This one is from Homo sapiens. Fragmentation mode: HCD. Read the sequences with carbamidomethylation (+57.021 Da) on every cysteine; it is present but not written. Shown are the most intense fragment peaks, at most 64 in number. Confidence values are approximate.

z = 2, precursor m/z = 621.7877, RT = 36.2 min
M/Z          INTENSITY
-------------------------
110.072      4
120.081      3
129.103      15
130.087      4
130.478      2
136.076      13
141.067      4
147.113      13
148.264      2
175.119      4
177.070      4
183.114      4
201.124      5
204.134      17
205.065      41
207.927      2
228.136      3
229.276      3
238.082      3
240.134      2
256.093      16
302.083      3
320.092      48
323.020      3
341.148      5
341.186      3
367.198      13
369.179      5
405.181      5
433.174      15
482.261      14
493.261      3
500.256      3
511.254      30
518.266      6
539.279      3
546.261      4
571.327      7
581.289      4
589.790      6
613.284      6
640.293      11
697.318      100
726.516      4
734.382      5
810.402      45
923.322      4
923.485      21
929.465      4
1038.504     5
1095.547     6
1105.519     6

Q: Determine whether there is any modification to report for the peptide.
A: Yes. Present: oxidation on M1.

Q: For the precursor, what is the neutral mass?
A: The expression (m/z − 1.00728) × 2 evaluates to 1241.561 Da.

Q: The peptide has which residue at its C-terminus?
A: Lysine (K).

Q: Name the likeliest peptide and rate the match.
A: M(ox)GDLLGEGSYGK (prob. 99%)

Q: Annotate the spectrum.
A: 147.113 y1+, 204.134 y2+, 367.198 y3+, 511.254 y5+, 640.293 y6+, 697.318 y7+, 810.402 y8+, 923.485 y9+, 1038.504 y10+, 205.065 b2+, 320.092 b3+, 433.174 b4+, 546.261 b5+, 129.103 y1-H2O+, 130.087 y1-NH3+, 141.067 b2-CH4SO+, 256.093 b3-CH4SO+, 302.083 b3-H2O+, 369.179 b4-CH4SO+, 482.261 b5-CH4SO+, 177.070 a2+, 405.181 a4+, 518.266 a5+, 589.790 prec-CH4SO++, 136.076 Y immonium

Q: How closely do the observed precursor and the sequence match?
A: Theory gives m/z 621.7872; the error is then +0.8 ppm.

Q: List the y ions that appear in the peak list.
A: y1, y2, y3, y5, y6, y7, y8, y9 and y10.

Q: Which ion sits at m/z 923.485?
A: Peak m/z 923.485 -> y9+: the last 9 residues (LLGEGSYGK), charge 1+.